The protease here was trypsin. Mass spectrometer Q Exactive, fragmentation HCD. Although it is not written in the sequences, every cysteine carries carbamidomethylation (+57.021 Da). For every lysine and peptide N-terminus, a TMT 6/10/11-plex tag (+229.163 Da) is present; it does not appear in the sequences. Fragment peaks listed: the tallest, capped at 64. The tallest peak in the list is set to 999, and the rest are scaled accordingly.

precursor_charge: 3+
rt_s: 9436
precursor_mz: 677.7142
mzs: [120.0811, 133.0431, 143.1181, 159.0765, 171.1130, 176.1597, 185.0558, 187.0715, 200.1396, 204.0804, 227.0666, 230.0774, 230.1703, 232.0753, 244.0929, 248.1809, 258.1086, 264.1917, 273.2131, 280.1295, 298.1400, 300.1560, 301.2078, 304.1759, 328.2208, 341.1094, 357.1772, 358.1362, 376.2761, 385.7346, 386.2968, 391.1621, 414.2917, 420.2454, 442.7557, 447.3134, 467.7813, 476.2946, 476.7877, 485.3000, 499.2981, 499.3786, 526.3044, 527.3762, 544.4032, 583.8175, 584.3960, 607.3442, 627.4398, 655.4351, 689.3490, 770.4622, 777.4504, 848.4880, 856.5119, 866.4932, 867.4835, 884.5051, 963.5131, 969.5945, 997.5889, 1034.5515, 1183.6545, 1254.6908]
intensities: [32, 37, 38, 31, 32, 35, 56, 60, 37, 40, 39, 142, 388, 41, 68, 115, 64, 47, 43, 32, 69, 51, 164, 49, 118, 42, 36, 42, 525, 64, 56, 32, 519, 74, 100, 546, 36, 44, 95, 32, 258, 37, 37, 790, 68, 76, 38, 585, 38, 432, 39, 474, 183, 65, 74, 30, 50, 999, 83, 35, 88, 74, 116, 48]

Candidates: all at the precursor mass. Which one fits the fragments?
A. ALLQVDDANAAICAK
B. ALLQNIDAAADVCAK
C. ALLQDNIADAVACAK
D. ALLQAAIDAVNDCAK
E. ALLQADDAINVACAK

C, i.e. ALLQDNIADAVACAK. b and y ions matched to peaks: 8 for A, 11 for B, 17 for C, 8 for D and 10 for E.

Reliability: confident
Marked peaks: {"133.0431": "Imm-C(cam)", "143.1181": "int AV-CO", "159.0765": "int AD-CO", "171.1130": "int AV", "187.0715": "int AD", "204.0804": "int AC-CO", "230.0774": "int DN", "230.1703": "whole tag", "232.0753": "int AC", "244.0929": "int QD", "258.1086": "int ADA", "273.2131": "a1+", "300.1560": "int IAD", "301.2078": "b1+", "304.1759": "y3++", "357.1772": "int LQD", "358.1362": "int QDN", "376.2761": "y1+", "386.2968": "a2+", "414.2917": "b2+", "447.3134": "y2+", "499.3786": "a3+", "527.3762": "b3+", "607.3442": "y3+", "627.4398": "a4+", "655.4351": "b4+", "770.4622": "b5+", "777.4504": "y5+", "848.4880": "y6+", "856.5119": "a6+", "866.4932": "b6-H2O+", "867.4835": "b6-NH3+", "884.5051": "b6+", "963.5131": "y7+", "969.5945": "a7+", "997.5889": "b7+", "1034.5515": "y8+", "1183.6545": "b9+", "1254.6908": "b10+"}